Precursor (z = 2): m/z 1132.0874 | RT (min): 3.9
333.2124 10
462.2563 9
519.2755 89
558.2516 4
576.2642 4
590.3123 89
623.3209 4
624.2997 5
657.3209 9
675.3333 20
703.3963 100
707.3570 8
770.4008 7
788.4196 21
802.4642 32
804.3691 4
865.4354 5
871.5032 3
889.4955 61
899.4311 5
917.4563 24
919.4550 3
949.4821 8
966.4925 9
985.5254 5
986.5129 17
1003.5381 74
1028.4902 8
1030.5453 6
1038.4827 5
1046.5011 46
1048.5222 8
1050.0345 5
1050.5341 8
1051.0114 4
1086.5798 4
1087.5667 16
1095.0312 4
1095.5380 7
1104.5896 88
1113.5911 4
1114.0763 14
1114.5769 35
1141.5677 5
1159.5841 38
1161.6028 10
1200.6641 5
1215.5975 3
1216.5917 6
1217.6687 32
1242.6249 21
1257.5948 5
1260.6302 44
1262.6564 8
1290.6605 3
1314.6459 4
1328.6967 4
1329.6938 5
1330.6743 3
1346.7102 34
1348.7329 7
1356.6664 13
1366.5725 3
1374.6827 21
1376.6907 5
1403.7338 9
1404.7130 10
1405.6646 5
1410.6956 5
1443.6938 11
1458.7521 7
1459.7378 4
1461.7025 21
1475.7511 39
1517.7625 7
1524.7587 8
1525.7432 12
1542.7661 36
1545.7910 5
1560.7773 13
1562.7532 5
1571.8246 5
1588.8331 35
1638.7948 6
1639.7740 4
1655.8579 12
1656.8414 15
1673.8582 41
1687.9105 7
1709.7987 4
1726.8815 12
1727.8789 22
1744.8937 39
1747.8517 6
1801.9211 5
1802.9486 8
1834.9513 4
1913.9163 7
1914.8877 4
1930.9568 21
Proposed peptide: EALDFVIEEITNSVLAGESVK, firm
Elemental formula: C100H163N23O36; Calculated mass: 2262.1631 Da; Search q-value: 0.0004
Peak labels:
y3: 333.2124
y4: 462.2563
y5: 519.2755
b5-H2O: 558.2516
b5: 576.2642
y6: 590.3123
b6-H2O: 657.3209
b6: 675.3333
y7: 703.3963
b7-H2O: 770.4008
b7: 788.4196
y8: 802.4642
y9: 889.4955
b8: 917.4563
y18-H2O++: 966.4925
y10-H2O: 985.5254
y10-NH3: 986.5129
y10: 1003.5381
b9-H2O: 1028.4902
b9: 1046.5011
y11-H2O: 1086.5798
y11-NH3: 1087.5667
y11: 1104.5896
b10-H2O: 1141.5677
b10: 1159.5841
y12: 1217.6687
b11-H2O: 1242.6249
b11: 1260.6302
y13-H2O: 1328.6967
y13-NH3: 1329.6938
y13: 1346.7102
b12-H2O: 1356.6664
b12: 1374.6827
b13-H2O: 1443.6938
b13: 1461.7025
y14: 1475.7511
b14-H2O: 1542.7661
b14: 1560.7773
y15-NH3: 1571.8246
y15: 1588.8331
b15-H2O: 1655.8579
b15-NH3: 1656.8414
b15: 1673.8582
y16: 1687.9105
b16-H2O: 1726.8815
b16-NH3: 1727.8789
b16: 1744.8937
b17: 1801.9211
b18-NH3: 1913.9163
b18: 1930.9568

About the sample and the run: Enzyme used for proteolysis: trypsin. MS2 spectra: CID, acquired on LTQ Orbitrap Velos.